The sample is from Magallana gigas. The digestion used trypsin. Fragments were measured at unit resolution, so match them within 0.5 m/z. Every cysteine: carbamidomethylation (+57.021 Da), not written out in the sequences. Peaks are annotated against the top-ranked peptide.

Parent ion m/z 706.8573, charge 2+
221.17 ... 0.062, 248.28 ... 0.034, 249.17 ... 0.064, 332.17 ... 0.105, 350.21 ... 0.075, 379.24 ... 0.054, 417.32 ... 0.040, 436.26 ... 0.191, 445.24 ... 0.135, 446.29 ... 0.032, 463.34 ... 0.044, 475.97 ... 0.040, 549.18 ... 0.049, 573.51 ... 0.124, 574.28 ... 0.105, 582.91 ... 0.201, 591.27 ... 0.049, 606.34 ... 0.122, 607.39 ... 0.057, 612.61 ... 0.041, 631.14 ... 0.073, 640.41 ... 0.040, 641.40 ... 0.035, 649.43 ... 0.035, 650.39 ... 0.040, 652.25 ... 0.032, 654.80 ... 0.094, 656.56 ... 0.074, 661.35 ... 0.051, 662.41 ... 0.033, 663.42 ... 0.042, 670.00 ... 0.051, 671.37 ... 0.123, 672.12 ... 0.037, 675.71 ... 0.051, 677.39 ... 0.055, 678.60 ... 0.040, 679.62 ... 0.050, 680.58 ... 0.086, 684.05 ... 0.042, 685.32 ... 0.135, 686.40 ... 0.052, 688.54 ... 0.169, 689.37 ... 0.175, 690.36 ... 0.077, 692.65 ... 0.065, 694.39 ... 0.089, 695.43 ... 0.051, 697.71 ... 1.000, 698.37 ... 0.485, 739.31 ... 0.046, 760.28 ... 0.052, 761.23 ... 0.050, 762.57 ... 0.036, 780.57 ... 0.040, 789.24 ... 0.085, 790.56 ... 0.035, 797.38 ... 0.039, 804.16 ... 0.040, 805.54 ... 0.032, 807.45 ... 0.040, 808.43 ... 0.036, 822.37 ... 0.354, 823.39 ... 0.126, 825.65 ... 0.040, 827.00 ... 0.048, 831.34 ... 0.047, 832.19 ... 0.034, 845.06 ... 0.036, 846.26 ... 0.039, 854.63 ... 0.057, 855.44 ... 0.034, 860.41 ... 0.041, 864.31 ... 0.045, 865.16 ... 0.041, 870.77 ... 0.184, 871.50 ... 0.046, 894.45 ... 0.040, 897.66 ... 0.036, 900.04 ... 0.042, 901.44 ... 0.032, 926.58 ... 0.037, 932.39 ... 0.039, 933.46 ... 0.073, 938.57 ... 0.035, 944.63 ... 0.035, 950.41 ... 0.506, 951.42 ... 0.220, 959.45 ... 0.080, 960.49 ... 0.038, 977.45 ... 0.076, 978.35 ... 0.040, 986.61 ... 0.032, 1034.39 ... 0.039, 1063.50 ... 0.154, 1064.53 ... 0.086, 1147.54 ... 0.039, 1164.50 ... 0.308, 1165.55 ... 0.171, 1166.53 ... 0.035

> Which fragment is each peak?
y3 +MTK 379.24 | y4 +G 436.26 | y5 +I 549.18 | y6 +G 606.34 | y8 +DT 822.37 | y9 +Q 950.41 | y10 +I 1063.50 | y11 +T 1164.50 | y11++ 582.91 | b2 +TF 249.17 | b3 +T 350.21 | b4 +I 463.34 | b5 +Q 591.27 | b7 +DT 807.45 | b8 +G 864.31 | b9 +I 977.45 | b10 +G 1034.39 | b11 +M 1165.55 | y9-H2O 932.39 | b3-H2O 332.17 | b4-H2O 445.24 | b9-H2O 959.45 | a2 221.17 | y7-H2O or b6-NH3 689.37 | prec-H2O++ 697.71 | b4-H2O 13C 446.29 | y6 13C 607.39 | y8 13C 823.39 | y9 13C 951.42 | b9 13C 978.35 | y10 13C 1064.53 | b11 13C 1166.53

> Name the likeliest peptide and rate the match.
{"TFTIQDTGIGMTK": "confident, 99%"}

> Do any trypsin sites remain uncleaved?
It has none.